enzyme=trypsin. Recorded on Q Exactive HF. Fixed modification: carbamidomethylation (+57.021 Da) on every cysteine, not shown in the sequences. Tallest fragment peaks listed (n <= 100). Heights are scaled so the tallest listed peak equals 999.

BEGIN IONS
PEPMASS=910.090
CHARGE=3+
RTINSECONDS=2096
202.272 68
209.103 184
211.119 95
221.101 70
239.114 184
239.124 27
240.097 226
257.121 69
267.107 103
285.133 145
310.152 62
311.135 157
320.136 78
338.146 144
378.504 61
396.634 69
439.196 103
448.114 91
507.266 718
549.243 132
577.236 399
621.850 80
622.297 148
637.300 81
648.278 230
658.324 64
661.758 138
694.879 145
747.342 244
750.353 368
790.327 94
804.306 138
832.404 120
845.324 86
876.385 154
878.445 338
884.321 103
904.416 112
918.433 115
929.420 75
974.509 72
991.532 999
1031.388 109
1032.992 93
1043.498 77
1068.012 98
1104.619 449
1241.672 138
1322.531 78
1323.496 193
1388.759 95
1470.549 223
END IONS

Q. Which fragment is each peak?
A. 991.532: y8 | 507.266: y4 | 1104.619: y9 | 577.236: b5-NH3 | 750.353: y6 | 878.445: y7 | 747.342: b7-NH3 | 648.278: b6-NH3 | 240.097: b2-NH3 | 1470.549: b13-NH3 | 1323.496: b12-NH3 | 209.103: int HA | 239.114: b2-H2O | 311.135: b3-NH3 | 876.385: b8-NH3 | 622.297: y5 | 694.879: y11++ | 285.133: int FH | 338.146: int AEH | 804.306: b14-NH3++ | 1241.672: y10 | 661.758: b12-H2O++ | 832.404: y13++ | 918.433: y15++ | 904.416: precursor-NH3+++ | 439.196: b4-H2O | 267.107: int EH | 1068.012: y18++ | 1388.759: y11 | 448.114: int GDCD | 320.136: int AEH-H2O | 1322.531: b12-H2O | 974.509: y8-NH3 | 257.121: b2 | 310.152: b3-H2O

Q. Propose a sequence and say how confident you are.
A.
#1 QQAEHAVEGDCDFHILKQDGQFR (confidence 99%)

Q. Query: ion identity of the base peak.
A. m/z 991.532 = y8; the last 8 residues (LKQDGQFR), charge 1+.

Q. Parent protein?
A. Alpha-2-HS-glycoprotein (Ahsg, P24090, Rattus norvegicus), residues 104 to 126.

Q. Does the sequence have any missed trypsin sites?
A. 1, namely after K17.

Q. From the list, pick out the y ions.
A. y4, y5, y6, y7, y8, y9, y10, y11, y13, y15 and y18.